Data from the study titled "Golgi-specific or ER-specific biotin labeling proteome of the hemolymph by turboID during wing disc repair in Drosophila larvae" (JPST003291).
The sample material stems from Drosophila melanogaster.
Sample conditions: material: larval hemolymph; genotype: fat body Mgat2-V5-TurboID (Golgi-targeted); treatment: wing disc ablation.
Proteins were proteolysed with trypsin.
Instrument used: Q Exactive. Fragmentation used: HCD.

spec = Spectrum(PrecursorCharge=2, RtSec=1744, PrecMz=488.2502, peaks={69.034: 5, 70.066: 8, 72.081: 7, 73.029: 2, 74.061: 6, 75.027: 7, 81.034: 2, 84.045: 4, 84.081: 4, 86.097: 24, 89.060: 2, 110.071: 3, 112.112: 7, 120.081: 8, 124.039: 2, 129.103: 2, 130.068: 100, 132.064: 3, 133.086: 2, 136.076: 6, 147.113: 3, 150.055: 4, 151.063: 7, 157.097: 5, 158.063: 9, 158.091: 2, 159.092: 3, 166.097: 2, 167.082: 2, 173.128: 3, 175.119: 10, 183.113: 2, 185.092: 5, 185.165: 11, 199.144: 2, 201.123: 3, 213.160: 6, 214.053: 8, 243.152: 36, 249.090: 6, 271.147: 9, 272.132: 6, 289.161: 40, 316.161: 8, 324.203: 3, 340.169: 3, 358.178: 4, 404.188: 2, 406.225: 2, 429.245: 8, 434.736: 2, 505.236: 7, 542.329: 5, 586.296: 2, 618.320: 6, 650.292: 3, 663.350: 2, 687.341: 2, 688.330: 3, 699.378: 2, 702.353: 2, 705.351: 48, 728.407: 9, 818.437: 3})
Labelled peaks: 175.119 is y1 +R, 289.161 is y2 +N, 404.188 is y3 +D, 505.236 is y4 +T, 618.320 is y5 +L, 705.351 is y6 +S, 818.437 is y7 +I, 158.063 is b1 +[Delta:H(2)C(2)]-M, 271.147 is b2 +I, 358.178 is b3 +S, 687.341 is b6 +LTD, 158.091 is y1-NH3, 272.132 is y2-NH3, 688.330 is y6-NH3, 340.169 is b3-H2O, 130.068 is a1, 243.152 is a2, 173.128 is internal IS-CO, 183.113 is internal IS-H2O, 201.123 is internal IS, 74.061 is imm. T, 86.097 is imm. L/I
Suggested sequence: [Delta:H(2)C(2)]-MISLTDNR (85%)
Mass error: +0.3 ppm; Share of listed intensity explained: 64%; Backbone bonds with an ion: 7 of 7; From protein: Larval serum protein 1 alpha chain (Lsp1alpha, P11995)